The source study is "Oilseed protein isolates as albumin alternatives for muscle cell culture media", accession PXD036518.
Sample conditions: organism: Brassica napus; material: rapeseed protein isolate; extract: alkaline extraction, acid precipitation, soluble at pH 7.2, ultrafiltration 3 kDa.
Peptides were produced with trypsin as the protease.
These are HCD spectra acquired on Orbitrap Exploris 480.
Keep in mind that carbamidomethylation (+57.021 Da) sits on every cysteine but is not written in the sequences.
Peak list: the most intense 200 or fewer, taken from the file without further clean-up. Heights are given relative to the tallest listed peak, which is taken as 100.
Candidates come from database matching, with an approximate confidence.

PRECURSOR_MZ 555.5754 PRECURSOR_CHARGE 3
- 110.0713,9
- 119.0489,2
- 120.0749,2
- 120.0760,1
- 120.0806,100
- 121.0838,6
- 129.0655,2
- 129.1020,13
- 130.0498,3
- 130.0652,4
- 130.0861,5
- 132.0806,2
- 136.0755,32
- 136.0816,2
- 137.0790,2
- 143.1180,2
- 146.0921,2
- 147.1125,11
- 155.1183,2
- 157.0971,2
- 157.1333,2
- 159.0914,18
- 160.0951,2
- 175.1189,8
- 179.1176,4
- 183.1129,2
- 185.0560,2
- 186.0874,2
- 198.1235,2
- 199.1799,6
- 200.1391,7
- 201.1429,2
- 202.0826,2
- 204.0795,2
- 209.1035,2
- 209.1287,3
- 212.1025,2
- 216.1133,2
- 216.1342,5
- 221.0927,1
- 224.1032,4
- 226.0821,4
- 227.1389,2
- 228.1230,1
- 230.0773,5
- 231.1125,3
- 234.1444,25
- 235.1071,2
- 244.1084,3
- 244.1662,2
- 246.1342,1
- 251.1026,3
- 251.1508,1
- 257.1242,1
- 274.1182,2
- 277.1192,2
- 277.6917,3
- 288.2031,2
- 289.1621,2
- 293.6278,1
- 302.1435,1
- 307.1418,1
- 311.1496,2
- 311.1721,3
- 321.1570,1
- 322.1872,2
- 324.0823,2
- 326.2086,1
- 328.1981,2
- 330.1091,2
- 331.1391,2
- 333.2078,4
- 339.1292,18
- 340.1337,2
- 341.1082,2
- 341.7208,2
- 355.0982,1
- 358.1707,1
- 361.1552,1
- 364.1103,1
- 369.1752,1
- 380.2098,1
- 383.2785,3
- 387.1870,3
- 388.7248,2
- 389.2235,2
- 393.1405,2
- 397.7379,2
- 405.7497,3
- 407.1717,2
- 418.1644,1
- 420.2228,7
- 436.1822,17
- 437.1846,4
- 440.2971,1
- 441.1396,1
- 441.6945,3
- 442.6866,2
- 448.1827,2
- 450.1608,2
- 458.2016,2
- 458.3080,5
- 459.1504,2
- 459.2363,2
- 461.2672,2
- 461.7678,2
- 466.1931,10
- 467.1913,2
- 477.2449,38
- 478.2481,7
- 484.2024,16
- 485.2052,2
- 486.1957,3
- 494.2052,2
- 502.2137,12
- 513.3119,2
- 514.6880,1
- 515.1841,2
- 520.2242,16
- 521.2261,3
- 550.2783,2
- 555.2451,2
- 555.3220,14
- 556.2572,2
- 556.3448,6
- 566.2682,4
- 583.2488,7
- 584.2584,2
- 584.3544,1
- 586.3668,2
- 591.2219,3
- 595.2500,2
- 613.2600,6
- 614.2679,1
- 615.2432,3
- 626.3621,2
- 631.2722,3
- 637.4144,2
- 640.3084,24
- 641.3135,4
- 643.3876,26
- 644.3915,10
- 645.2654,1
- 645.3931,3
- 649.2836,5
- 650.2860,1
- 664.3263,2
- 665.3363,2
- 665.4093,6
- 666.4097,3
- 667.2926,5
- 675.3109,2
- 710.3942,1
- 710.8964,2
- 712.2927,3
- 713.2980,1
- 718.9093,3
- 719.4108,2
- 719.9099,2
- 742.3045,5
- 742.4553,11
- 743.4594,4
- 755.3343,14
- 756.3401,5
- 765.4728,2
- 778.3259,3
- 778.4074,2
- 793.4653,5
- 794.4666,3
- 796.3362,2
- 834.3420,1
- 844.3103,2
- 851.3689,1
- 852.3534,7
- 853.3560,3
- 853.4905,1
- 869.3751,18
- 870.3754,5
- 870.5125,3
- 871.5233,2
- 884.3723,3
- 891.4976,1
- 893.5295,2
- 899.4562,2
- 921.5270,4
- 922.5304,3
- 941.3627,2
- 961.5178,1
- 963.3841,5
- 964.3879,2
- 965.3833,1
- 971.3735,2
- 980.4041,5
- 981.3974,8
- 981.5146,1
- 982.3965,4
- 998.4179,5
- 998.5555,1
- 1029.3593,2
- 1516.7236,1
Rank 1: K[Hex]NDFENDYGWSK
Confidence: 90%
Theoretical neutral mass: 1663.7002 Da; Precursor mass error: +2.5 ppm; Intensity explained: 49%; Cleavages seen: 9 of 11
Fragment ions:
m/z 120.08: imm(F)
m/z 121.08: imm(F) M+1
m/z 129.10: y1-H2O
m/z 130.09: y1-NH3
m/z 136.08: imm(Y)
m/z 137.08: imm(Y) M+1
m/z 147.11: y1
m/z 159.09: imm(W)
m/z 160.10: imm(W) M+1
m/z 202.08: internal-ND-CO
m/z 216.11: internal-GW-CO
m/z 216.13: y2-H2O
m/z 221.09: internal-YG
m/z 230.08: internal-ND
m/z 234.14: y2
m/z 244.11: internal-GW
m/z 274.12: internal-WS
m/z 277.12: internal-FE
m/z 331.14: internal-GWS
m/z 387.19: b2-H2O
m/z 393.14: internal-NDY
m/z 407.17: internal-YGW
m/z 420.22: y3
m/z 450.16: internal-NDYG
m/z 459.24: y4-H2O
m/z 477.24: y4
m/z 478.25: y4 M+1
m/z 494.21: internal-YGWS
m/z 502.21: b3-H2O
m/z 520.22: b3
m/z 521.23: b3 M+1
m/z 640.31: y5
m/z 641.31: y5 M+1
m/z 649.28: b4-H2O
m/z 650.29: b4-H2O M+1
m/z 667.29: b4
m/z 755.33: y6
m/z 756.34: y6 M+1
m/z 778.33: b5-H2O
m/z 796.34: b5
m/z 851.37: y7-H2O
m/z 852.35: y7-NH3
m/z 853.36: y7-NH3 M+1
m/z 869.38: y7
m/z 870.38: y7 M+1
m/z 980.40: y8-H2O
m/z 981.40: y8-NH3
m/z 982.40: y8-NH3 M+1
m/z 998.42: y8